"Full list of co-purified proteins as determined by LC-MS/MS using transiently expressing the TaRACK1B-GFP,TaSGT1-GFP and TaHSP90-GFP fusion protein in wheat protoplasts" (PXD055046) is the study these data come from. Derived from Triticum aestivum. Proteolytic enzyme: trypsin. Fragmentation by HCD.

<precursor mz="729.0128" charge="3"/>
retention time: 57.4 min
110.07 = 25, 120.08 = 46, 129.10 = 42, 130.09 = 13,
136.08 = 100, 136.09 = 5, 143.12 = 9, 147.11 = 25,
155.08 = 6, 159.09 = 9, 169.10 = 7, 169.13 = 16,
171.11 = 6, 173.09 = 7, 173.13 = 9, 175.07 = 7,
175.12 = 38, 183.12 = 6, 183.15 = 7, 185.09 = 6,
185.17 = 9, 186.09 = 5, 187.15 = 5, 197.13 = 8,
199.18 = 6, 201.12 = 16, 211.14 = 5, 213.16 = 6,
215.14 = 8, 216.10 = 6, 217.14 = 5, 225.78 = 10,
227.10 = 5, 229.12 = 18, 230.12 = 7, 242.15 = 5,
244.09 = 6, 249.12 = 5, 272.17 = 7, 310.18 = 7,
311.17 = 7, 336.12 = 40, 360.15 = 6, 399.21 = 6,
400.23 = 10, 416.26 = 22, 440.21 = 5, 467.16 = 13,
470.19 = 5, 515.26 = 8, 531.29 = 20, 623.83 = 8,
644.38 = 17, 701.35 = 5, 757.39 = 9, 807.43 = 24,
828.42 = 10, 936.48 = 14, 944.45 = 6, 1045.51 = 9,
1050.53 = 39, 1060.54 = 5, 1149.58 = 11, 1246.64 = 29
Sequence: DGYMISSGQPVNEYIDAAVR
Certainty: 99%
Formula: C94H145N25O33S | Theoretical neutral mass: 2184.0157 Da | Matched intensity: 58% | Order not fixed by the main ion series: D1-Y3, I5-Q9, A17-V19
Fragment matches: Imm-Y 136.08, internal-AV-CO 143.12, internal-PV-CO 169.13, internal-AV 171.11, internal-IS-CO 173.13, internal-SS 175.07, y1+ 175.12, internal-IS-H2O 183.12, internal-GQ 186.09, internal-PV 197.13, internal-IS 201.12, internal-NE-CO 216.10, internal-ID 229.12, internal-AAV 242.15, internal-NE 244.09, internal-PVN 311.17, b3+ 336.12, internal-SSGQ 360.15, y4+ 416.26, b4+ 467.16, y5+ 531.29, y11++ 623.83, y6+ 644.38, y7+ 807.43, y8+ 936.48, y9+ 1050.53, y10+ 1149.58, y11+ 1246.64